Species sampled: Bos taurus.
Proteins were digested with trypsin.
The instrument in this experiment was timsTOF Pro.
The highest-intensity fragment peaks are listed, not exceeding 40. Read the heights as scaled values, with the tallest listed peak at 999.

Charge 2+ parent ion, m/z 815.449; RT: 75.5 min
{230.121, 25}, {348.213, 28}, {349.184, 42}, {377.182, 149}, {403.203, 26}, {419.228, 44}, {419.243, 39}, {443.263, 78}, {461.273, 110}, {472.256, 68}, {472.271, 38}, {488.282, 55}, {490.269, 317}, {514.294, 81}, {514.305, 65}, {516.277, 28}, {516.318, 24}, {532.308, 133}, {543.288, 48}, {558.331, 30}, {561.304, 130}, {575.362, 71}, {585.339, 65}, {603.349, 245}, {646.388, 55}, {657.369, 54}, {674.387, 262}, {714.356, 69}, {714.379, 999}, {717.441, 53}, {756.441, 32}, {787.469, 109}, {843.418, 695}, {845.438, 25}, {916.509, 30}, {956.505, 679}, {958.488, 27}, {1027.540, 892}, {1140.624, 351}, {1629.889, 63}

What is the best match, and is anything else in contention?
AASFLLALEPELEAR, probability 0.99

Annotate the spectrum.
488.282,y4
714.379,y6
843.418,y7
956.505,y8
1027.540,y9
1140.624,y10
377.182,b4
490.269,b5
603.349,b6
674.387,b7
787.469,b8
916.509,b9
472.256,b5-H2O
585.339,b6-H2O
349.184,a4
646.388,a7
1629.889,parent
419.228,int. ASFL
461.273,int. SFLL

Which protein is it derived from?
Dolichyl-diphosphooligosaccharide--protein glycosyltransferase subunit 1 (RPN1, A0AAA9TFB6), residues 161 to 175.

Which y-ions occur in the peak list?
y4, y6, y7, y8, y9 and y10.